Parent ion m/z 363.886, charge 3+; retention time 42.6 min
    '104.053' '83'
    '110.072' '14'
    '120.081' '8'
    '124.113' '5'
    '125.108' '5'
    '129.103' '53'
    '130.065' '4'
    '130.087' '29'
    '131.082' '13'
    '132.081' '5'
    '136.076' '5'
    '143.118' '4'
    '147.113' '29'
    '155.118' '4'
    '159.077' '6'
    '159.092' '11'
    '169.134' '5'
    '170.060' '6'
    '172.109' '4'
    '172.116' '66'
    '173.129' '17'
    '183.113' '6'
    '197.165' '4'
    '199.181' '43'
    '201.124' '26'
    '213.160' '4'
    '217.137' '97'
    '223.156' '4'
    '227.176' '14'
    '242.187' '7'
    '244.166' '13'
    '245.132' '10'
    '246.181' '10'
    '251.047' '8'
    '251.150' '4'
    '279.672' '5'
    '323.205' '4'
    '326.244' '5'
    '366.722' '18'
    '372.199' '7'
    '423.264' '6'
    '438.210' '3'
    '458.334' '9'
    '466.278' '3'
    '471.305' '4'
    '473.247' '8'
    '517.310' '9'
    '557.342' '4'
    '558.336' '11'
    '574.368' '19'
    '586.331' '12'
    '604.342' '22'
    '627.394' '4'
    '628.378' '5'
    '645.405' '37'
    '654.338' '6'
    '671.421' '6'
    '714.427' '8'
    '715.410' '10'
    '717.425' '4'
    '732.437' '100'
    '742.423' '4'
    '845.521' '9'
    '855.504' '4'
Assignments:
147.113: y1 +K
574.368: y5
645.405: y6 +A
323.205: y6++
732.437: y7 +S
366.722: y7++
845.521: y8 +L
423.264: y8++
245.132: b2 +ML
129.103: y1-H2O
130.087: y1-NH3
242.187: y2-H2O
557.342: y5-NH3
627.394: y6-H2O
628.378: y6-NH3
714.427: y7-H2O
715.410: y7-NH3
217.137: a2
131.082: int. SA-CO
159.077: int. SA
173.129: int. LS-CO
183.113: int. LS-H2O
199.181: int. LL-CO
201.124: int. LS
227.176: int. LL
372.199: int. SAGR
104.053: Imm-M
Match: MLLSAGRTIK 99%
Molecular formula: C47H88N14O13S
Calculated mass: 1088.6376 Da
Share of listed intensity explained: 68%
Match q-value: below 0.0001
Protein match: WD repeat-containing protein 43 (Wdr43, Q6ZQL4)
Position in protein: 182-191
Precursor neutral mass: 1088.636 Da

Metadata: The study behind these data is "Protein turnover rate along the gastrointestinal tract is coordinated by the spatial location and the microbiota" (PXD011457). Organism: Mus musculus. Sample conditions: fraction: SAX fraction pH 11. Proteins were proteolysed with trypsin. Dissociation method: HCD.